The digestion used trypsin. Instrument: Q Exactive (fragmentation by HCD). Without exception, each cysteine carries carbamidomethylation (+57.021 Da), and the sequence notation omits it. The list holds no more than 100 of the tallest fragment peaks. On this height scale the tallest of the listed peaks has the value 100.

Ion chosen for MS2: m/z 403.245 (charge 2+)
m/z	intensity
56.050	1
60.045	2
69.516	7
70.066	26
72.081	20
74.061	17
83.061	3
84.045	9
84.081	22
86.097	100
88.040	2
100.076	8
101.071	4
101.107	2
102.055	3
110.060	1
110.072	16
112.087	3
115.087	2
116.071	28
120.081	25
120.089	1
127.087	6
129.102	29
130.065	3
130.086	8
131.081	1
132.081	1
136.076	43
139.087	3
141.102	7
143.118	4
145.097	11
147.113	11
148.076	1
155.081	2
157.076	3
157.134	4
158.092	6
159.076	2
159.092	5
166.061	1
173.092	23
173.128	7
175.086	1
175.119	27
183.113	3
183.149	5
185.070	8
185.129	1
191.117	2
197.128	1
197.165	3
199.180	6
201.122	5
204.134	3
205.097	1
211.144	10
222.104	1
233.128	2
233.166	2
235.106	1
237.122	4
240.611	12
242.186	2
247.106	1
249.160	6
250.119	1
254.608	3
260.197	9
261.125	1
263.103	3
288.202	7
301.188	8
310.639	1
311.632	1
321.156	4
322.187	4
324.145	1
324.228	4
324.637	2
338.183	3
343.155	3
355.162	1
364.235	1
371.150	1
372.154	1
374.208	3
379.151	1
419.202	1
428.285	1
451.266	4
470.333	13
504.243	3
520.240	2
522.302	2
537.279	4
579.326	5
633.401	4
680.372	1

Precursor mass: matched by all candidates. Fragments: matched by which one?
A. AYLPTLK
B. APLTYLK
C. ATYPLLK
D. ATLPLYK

Answer: C, ATYPLLK. Matched b and y ions by option: 3 for A, 2 for B, 5 for C and 3 for D.

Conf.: probable, 90%
Peak annotations:
86.097,imm L/I
136.076,imm Y
129.102,y1-H2O+
70.066,imm P
173.092,b2+
84.081,imm K-NH3
74.061,imm T
470.333,y4+
147.113,y1+
145.097,a2+
260.197,y2+
130.086,y1-NH3+
633.401,y5+
324.228,int(PLL)
374.208,int(YPL)
155.081,b2-H2O+
242.186,y2-H2O+
101.107,imm K